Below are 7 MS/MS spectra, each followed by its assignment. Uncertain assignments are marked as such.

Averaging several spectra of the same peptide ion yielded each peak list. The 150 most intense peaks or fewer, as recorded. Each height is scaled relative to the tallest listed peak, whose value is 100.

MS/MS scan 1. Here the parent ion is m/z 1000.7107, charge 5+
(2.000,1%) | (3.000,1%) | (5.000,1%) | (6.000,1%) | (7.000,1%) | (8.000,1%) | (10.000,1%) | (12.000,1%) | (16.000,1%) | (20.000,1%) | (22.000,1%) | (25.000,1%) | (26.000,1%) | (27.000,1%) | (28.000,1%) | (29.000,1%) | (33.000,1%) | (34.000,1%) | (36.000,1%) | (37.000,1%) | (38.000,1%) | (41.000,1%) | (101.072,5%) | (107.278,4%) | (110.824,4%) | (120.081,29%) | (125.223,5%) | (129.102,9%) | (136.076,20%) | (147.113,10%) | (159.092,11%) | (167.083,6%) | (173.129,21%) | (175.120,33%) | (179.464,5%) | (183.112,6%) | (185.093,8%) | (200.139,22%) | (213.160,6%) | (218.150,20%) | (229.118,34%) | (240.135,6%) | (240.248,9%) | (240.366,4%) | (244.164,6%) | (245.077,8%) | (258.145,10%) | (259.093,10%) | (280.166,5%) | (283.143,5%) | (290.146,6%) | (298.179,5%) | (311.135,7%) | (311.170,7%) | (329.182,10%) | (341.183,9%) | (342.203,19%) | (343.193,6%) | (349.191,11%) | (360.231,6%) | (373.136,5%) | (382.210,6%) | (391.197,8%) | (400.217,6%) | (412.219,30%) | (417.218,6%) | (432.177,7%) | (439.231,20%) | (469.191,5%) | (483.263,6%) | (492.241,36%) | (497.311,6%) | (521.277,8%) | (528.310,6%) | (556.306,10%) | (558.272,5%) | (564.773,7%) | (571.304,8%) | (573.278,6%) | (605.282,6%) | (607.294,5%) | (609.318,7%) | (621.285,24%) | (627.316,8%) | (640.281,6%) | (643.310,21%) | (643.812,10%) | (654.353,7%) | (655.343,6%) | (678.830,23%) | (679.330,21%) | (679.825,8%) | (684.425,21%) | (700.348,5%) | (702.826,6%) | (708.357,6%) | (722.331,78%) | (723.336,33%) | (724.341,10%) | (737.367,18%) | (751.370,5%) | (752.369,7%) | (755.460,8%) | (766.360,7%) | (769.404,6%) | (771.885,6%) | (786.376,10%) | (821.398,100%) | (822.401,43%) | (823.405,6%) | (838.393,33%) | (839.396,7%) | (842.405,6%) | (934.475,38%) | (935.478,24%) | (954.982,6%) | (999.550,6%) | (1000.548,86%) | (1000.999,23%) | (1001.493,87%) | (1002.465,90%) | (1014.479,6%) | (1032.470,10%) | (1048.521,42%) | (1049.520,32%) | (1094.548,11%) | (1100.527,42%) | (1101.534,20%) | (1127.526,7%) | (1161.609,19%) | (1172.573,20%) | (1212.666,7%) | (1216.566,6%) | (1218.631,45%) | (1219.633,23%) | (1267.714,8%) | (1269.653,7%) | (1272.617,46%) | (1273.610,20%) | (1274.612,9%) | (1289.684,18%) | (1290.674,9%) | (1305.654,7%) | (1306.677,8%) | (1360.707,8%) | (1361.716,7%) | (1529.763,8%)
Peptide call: SLGAAGVQEAIYSLLMLEHGFIAPSINIEELDEQAAGLNIVTETTDR
Match confidence: 90%
Assigned peaks: [(101.07, "imm. Q"), (120.08, "imm. F"), (136.08, "imm. Y"), (167.08, "PS-H2O internal"), (173.13, "a2"), (175.12, "y1"), (183.11, "b2-H2O"), (185.09, "PS internal"), (213.16, "IV internal"), (229.12, "LD internal"), (240.14, "b3-H2O"), (245.08, "DE internal"), (258.15, "b3"), (259.09, "EE internal"), (280.17, "PSI-H2O internal"), (290.15, "y2"), (298.18, "PSI internal"), (311.17, "b4-H2O"), (329.18, "b4"), (373.14, "DEQ internal"), (382.21, "b5-H2O"), (391.20, "y3"), (400.22, "b5"), (412.22, "PSIN internal"), (439.23, "b6-H2O"), (492.24, "y4"), (528.31, "a7"), (556.31, "b7"), (621.29, "y5"), (654.35, "PSINIE internal"), (722.33, "y6"), (723.34, "y6 isotope"), (724.34, "y6 2nd isotope"), (821.40, "y7"), (822.40, "y7 isotope"), (823.41, "y7 2nd isotope"), (934.48, "y8"), (935.48, "y8 isotope"), (1048.52, "y9"), (1049.52, "y9 isotope"), (1094.55, "b21^2+"), (1100.53, "y20-NH3^2+"), (1161.61, "y10"), (1218.63, "y11"), (1219.63, "y11 isotope"), (1269.65, "b25-H2O^2+"), (1289.68, "y12"), (1290.67, "y12 isotope"), (1305.65, "y24-H2O^2+"), (1360.71, "b14"), (1361.72, "b14 isotope")]

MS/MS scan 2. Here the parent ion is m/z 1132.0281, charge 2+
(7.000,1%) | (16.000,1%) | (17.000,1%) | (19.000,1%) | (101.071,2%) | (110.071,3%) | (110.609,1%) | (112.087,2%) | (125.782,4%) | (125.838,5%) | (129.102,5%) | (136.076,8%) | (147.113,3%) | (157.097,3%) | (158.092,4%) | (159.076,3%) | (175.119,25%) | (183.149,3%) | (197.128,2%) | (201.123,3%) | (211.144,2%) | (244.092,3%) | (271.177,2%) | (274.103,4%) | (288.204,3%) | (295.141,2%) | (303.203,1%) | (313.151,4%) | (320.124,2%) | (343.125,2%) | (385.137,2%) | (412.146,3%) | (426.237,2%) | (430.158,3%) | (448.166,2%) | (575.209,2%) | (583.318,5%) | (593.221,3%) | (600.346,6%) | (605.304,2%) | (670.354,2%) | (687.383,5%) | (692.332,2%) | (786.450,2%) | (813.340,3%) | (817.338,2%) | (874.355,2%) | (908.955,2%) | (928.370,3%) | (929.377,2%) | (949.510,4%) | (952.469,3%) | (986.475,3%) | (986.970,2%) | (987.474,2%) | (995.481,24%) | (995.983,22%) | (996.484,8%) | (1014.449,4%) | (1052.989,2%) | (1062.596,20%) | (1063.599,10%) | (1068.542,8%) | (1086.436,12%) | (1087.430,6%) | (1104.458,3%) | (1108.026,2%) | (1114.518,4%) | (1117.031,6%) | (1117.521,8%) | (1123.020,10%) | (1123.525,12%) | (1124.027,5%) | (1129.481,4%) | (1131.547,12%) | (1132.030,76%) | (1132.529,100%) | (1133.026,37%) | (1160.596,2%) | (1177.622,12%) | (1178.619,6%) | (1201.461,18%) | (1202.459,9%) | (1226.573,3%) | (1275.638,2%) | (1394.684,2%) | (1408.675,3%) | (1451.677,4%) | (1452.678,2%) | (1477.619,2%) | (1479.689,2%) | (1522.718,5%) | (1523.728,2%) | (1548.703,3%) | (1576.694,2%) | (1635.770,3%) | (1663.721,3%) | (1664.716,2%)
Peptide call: SADSSYLAGPDDIYVSPSQIR + a sodium ion in place of a proton (+21.982 Da) (site open)
Match confidence: 99%
Assigned peaks: [(101.07, "imm. Q"), (112.09, "imm. R-NH3"), (136.08, "imm. Y"), (158.09, "y1-NH3"), (159.08, "b2"), (175.12, "y1"), (271.18, "y2-NH3"), (288.20, "y2"), (295.14, "PSQ-H2O internal"), (313.15, "PSQ internal"), (385.14, "GPDD internal"), (426.24, "PSQI internal"), (583.32, "y5-NH3"), (600.35, "y5"), (670.35, "y6-NH3"), (687.38, "y6"), (786.45, "y7"), (817.34, "b8"), (874.36, "b9"), (949.51, "y8"), (1052.99, "y19^2+"), (1062.60, "y9"), (1063.60, "y9 isotope"), (1086.44, "b11"), (1087.43, "b11 isotope"), (1123.02, "p-H2O^2+"), (1123.53, "p-H2O^2+ isotope"), (1124.03, "p-H2O^2+ 2nd isotope"), (1132.03, "p^2+"), (1132.53, "p^2+ isotope"), (1133.03, "p^2+ 2nd isotope"), (1160.60, "y10-NH3"), (1177.62, "y10"), (1178.62, "y10 isotope"), (1201.46, "b12"), (1202.46, "b12 isotope"), (1477.62, "b14"), (1548.70, "a15"), (1576.69, "b15"), (1663.72, "b16"), (1664.72, "b16 isotope")]

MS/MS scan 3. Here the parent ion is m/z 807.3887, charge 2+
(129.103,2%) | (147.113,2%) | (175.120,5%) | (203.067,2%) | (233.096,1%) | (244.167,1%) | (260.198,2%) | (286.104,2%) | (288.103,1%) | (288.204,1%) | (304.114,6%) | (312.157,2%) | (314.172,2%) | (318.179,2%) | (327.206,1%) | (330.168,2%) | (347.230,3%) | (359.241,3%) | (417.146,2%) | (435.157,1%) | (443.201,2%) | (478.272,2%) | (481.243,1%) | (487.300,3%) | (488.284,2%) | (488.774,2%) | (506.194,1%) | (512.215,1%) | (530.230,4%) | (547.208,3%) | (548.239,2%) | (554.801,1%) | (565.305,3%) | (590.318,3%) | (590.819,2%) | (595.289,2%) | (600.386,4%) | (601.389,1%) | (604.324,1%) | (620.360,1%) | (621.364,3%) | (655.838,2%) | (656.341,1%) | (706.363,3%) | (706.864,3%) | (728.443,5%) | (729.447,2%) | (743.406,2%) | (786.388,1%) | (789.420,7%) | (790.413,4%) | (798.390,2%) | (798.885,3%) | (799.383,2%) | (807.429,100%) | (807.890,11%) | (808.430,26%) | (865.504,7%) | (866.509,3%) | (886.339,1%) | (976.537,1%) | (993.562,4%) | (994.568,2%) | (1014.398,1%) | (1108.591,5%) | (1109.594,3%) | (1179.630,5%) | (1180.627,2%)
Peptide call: SDTMADQHQLQALR
Match confidence: 99%
Assigned peaks: [(175.12, "y1"), (203.07, "b2"), (233.10, "TM internal"), (286.10, "b3-H2O"), (288.20, "y2"), (304.11, "b3"), (359.24, "y3"), (417.15, "b4-H2O"), (435.16, "b4"), (487.30, "y4"), (488.77, "y8-NH3^2+"), (506.19, "b5"), (554.80, "y9^2+"), (590.32, "y10^2+"), (590.82, "y10^2+ isotope"), (600.39, "y5"), (601.39, "y5 isotope"), (655.84, "y11^2+"), (656.34, "y11^2+ isotope"), (706.36, "y12^2+"), (706.86, "y12^2+ isotope"), (728.44, "y6"), (729.45, "y6 isotope"), (798.39, "p-H2O^2+"), (798.89, "p-NH3^2+"), (799.38, "p-NH3^2+ isotope"), (865.50, "y7"), (866.51, "y7 isotope"), (886.34, "b8"), (976.54, "y8-NH3"), (993.56, "y8"), (994.57, "y8 isotope"), (1014.40, "b9"), (1108.59, "y9"), (1109.59, "y9 isotope"), (1179.63, "y10"), (1180.63, "y10 isotope")]

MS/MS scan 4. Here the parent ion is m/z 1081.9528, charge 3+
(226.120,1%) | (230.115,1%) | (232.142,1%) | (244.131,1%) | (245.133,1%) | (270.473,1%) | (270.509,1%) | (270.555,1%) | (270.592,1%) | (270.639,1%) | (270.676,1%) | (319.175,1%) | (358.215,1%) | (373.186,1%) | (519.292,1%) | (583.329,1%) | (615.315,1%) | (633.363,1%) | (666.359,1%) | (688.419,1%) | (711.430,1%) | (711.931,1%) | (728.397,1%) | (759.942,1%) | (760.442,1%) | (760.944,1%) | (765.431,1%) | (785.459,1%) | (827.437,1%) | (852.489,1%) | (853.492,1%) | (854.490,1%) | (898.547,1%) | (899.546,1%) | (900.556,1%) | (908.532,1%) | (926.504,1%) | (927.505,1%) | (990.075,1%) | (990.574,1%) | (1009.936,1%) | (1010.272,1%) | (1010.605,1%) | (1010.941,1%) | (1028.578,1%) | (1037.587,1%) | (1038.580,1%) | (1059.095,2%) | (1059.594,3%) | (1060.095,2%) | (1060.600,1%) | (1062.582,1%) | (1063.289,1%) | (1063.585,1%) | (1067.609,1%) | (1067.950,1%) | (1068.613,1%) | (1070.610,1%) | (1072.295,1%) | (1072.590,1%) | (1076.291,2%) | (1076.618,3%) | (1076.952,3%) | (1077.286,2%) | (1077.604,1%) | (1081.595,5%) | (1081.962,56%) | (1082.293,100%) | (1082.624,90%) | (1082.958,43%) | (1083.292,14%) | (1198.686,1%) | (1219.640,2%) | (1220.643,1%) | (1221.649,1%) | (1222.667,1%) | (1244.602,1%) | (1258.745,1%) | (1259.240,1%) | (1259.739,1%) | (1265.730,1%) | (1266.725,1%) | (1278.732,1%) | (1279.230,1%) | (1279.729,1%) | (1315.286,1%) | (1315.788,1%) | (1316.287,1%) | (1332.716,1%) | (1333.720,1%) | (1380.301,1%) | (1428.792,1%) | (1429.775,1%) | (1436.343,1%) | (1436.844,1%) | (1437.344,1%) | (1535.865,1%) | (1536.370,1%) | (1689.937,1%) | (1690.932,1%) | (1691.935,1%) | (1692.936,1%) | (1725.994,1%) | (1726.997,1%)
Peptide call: SERIEIPVLPLRDVVVYPHMVIPLFVGR
Match confidence: 90%
Assigned peaks: [(232.14, "y2"), (358.22, "PLF internal"), (373.19, "b3"), (615.32, "b5"), (633.36, "y11^2+"), (688.42, "y6"), (728.40, "b6"), (759.94, "b13^2+"), (760.44, "b13^2+ isotope"), (760.94, "b13^2+ 2nd isotope"), (908.53, "b16^2+"), (990.08, "b17^2+"), (990.57, "b17^2+ isotope"), (1009.94, "y26^3+"), (1010.27, "y26^3+ isotope"), (1010.61, "y26^3+ 2nd isotope"), (1010.94, "y26^3+ 3rd isotope"), (1076.29, "p-NH3^3+"), (1076.62, "p-NH3^3+ isotope"), (1076.95, "p-NH3^3+ 2nd isotope"), (1077.29, "p-NH3^3+ 3rd isotope"), (1081.96, "p^3+"), (1082.29, "p^3+ isotope"), (1082.62, "p^3+ 2nd isotope"), (1082.96, "p^3+ 3rd isotope"), (1258.75, "y22^2+"), (1259.24, "y22^2+ isotope"), (1259.74, "y22^2+ 2nd isotope"), (1265.73, "y11"), (1266.73, "y11 isotope"), (1278.73, "b22^2+"), (1279.23, "b22^2+ isotope"), (1279.73, "b22^2+ 2nd isotope"), (1315.29, "y23^2+"), (1315.79, "y23^2+ isotope"), (1316.29, "y23^2+ 2nd isotope"), (1428.79, "y12"), (1429.78, "y12 isotope"), (1436.34, "y25^2+"), (1436.84, "y25^2+ isotope"), (1437.34, "y25^2+ 2nd isotope"), (1725.99, "y15"), (1727.00, "y15 isotope")]

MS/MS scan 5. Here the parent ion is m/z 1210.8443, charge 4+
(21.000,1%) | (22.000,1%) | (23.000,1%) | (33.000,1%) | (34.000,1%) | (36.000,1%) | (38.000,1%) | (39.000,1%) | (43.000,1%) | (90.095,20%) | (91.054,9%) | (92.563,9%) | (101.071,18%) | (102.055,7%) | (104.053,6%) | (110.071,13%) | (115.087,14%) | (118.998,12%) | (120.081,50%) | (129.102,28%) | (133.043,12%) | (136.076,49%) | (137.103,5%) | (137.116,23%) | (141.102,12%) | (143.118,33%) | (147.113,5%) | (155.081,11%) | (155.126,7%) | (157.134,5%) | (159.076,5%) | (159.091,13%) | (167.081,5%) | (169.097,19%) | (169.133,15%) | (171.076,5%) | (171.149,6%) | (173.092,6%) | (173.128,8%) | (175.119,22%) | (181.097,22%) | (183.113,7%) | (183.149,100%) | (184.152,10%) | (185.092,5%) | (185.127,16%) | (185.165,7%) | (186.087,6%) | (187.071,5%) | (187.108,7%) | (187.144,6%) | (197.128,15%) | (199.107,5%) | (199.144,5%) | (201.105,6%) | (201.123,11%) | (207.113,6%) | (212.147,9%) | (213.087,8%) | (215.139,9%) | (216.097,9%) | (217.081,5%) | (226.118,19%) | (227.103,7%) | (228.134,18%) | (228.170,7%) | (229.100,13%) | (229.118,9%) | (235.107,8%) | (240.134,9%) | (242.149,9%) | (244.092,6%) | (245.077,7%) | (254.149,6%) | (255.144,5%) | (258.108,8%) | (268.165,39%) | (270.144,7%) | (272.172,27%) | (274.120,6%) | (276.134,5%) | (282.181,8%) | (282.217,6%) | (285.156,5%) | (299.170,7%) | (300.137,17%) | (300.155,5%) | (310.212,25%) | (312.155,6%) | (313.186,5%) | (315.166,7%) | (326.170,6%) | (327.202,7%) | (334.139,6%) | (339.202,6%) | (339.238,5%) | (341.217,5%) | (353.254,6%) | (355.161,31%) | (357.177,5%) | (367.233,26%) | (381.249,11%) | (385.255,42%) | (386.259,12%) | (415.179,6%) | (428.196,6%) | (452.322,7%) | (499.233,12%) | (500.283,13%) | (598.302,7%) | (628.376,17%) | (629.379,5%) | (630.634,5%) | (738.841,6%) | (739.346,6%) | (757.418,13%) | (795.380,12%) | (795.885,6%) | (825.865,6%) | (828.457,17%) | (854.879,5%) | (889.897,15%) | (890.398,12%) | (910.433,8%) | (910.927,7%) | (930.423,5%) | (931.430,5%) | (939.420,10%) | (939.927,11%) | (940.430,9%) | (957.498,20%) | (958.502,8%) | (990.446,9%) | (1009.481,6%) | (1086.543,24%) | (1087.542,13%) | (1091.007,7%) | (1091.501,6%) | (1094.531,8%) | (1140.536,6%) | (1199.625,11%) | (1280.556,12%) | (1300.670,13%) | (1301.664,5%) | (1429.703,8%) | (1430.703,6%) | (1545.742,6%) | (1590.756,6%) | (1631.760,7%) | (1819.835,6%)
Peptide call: RGIPLVGTYCTFM(ox)PQEIPMAAGAVVVSLCSTSDETIEEAEKDLPR
Match confidence: 50%
Could also be: RGIPLVGTYCTFMPQEIPM(ox)AAGAVVVSLCSTSDETIEEAEKDLPR, probability 35%
Positional isomers that this scan does not fully resolve.
Assigned peaks (best match): [(101.07, "imm. Q"), (102.06, "imm. E"), (104.05, "imm. M"), (120.08, "imm. F"), (136.08, "imm. Y"), (175.12, "y1"), (228.13, "GAV internal"), (255.14, "y2-NH3"), (268.17, "GIP internal"), (272.17, "y2"), (274.12, "MAA internal"), (299.17, "AGAV internal"), (300.14, "PMA internal"), (310.21, "PLV internal"), (326.17, "DLP internal"), (327.20, "GAVV internal"), (355.16, "PQE internal"), (367.23, "PLVG internal"), (381.25, "GIPL internal"), (385.26, "y3"), (386.26, "y3 isotope"), (428.20, "PMAAG internal"), (499.23, "PMAAGA internal"), (500.28, "y4"), (628.38, "y5"), (629.38, "y5 isotope"), (757.42, "y6"), (828.46, "y7"), (910.43, "y16^2+"), (910.93, "y16^2+ isotope"), (957.50, "y8"), (958.50, "y8 isotope"), (1009.48, "y18-H2O^2+"), (1086.54, "y9"), (1087.54, "y9 isotope"), (1199.63, "y10"), (1300.67, "y11"), (1301.66, "y11 isotope"), (1429.70, "y12"), (1430.70, "y12 isotope"), (1631.76, "y14")]

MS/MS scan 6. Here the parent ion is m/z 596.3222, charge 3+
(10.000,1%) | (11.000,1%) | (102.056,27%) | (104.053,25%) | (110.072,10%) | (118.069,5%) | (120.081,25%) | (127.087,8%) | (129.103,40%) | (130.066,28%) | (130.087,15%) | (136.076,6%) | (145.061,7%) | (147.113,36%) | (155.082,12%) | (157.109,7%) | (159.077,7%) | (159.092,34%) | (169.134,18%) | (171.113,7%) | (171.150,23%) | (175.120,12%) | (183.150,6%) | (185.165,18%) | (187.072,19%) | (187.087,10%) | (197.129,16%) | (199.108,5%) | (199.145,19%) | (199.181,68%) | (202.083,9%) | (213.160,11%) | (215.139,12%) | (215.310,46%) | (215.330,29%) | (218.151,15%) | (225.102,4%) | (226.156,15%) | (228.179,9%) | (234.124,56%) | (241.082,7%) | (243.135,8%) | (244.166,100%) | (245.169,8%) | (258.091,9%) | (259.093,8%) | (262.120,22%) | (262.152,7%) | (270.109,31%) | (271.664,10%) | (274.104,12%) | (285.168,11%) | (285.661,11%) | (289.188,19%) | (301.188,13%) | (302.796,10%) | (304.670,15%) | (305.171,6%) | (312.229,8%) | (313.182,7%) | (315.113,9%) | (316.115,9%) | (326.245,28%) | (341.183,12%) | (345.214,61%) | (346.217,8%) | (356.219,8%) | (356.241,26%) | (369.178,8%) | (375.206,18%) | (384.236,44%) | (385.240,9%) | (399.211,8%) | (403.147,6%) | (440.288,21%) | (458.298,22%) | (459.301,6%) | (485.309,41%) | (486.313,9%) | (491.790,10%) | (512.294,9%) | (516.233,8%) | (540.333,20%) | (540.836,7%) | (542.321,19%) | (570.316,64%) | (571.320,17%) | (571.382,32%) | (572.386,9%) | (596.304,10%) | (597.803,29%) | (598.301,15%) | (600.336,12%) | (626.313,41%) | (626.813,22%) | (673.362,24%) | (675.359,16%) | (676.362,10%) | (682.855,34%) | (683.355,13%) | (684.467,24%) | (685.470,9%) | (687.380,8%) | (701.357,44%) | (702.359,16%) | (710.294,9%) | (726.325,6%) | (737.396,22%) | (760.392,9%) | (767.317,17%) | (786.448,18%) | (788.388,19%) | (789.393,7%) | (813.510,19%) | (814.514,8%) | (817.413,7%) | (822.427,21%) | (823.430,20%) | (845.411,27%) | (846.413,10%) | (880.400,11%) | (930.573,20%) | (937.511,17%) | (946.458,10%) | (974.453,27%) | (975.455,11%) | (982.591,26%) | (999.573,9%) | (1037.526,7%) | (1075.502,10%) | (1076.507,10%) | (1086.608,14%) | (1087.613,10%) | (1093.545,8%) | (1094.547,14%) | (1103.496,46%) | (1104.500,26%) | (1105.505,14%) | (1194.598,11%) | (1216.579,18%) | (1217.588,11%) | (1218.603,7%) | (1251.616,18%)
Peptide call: RQVWMSGEELILTPK
Match confidence: 99%
Assigned peaks: [(102.06, "imm. E"), (104.05, "imm. M"), (129.10, "y1-H2O"), (130.09, "y1-NH3"), (147.11, "y1"), (159.09, "imm. W"), (226.16, "y2-H2O"), (244.17, "y2"), (245.17, "y2 isotope"), (274.10, "SGE internal"), (285.17, "b2"), (285.66, "b4^2+"), (316.12, "GEE internal"), (345.21, "y3"), (346.22, "y3 isotope"), (356.22, "ELI internal"), (356.24, "a3"), (384.24, "b3"), (385.24, "b3 isotope"), (403.15, "SGEE internal"), (440.29, "y4-H2O"), (458.30, "y4"), (459.30, "y4 isotope"), (542.32, "a4"), (570.32, "b4"), (571.32, "b4 isotope"), (571.38, "y5"), (572.39, "y5 isotope"), (673.36, "a5"), (684.47, "y6"), (685.47, "y6 isotope"), (701.36, "b5"), (702.36, "b5 isotope"), (760.39, "a6"), (788.39, "b6"), (789.39, "b6 isotope"), (813.51, "y7"), (814.51, "y7 isotope"), (817.41, "a7"), (845.41, "b7"), (846.41, "b7 isotope"), (946.46, "a8"), (974.45, "b8"), (975.46, "b8 isotope"), (999.57, "y9"), (1075.50, "a9"), (1076.51, "a9 isotope"), (1086.61, "y10"), (1087.61, "y10 isotope"), (1103.50, "b9"), (1104.50, "b9 isotope"), (1105.51, "b9 2nd isotope"), (1216.58, "b10"), (1217.59, "b10 isotope"), (1218.60, "b10 2nd isotope")]

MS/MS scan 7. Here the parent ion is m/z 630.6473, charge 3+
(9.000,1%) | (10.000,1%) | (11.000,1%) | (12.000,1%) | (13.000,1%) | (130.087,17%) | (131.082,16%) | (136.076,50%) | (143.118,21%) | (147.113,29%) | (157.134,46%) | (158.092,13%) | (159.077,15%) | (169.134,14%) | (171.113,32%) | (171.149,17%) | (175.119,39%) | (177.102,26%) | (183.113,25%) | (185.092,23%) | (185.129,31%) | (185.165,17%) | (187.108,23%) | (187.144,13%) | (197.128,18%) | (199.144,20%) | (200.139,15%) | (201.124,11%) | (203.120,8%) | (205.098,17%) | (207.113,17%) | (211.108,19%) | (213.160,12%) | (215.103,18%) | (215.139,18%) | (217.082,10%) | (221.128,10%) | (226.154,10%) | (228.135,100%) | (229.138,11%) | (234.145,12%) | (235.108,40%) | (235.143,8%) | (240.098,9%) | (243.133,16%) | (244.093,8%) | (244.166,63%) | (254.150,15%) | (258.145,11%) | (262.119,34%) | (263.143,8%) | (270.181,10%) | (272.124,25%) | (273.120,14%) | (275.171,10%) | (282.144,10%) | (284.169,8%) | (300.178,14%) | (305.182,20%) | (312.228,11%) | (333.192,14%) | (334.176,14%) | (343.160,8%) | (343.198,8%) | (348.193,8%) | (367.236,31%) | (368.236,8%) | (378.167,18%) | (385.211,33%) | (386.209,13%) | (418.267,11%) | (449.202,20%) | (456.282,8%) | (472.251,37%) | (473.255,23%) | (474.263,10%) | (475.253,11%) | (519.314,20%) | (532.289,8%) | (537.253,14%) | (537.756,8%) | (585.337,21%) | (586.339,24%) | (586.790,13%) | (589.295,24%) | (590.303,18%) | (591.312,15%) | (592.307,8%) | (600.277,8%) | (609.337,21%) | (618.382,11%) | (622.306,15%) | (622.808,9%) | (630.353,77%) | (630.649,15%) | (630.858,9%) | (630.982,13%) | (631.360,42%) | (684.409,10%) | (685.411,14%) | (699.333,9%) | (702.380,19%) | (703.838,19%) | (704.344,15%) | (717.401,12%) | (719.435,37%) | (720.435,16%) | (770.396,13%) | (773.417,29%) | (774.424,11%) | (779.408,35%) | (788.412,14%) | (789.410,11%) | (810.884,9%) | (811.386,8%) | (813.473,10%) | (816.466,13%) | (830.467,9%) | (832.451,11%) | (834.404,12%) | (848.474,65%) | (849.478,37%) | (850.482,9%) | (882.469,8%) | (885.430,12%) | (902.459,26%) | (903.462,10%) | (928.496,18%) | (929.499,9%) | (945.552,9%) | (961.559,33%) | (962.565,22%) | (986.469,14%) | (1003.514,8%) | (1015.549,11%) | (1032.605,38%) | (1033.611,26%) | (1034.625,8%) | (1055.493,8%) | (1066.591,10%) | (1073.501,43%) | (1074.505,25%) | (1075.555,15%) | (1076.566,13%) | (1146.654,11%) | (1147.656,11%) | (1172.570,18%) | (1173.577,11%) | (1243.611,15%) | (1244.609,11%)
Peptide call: SANMTLEQLEALNAEQK
Match confidence: 90%
Assigned peaks: [(130.09, "y1-NH3"), (131.08, "a2"), (147.11, "y1"), (159.08, "b2"), (258.15, "y2-NH3"), (273.12, "b3"), (275.17, "y2"), (386.21, "y3-H2O"), (475.25, "y4"), (589.30, "y5"), (590.30, "y5 isotope"), (591.31, "y5 2nd isotope"), (592.31, "y5 3rd isotope"), (600.28, "b6-H2O"), (630.65, "p^3+"), (630.98, "p^3+ isotope"), (702.38, "y6"), (773.42, "y7"), (774.42, "y7 isotope"), (885.43, "y8-NH3"), (902.46, "y8"), (903.46, "y8 isotope"), (1015.55, "y9")]

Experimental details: Species sampled: Escherichia coli. How were the ions fragmented? By HCD.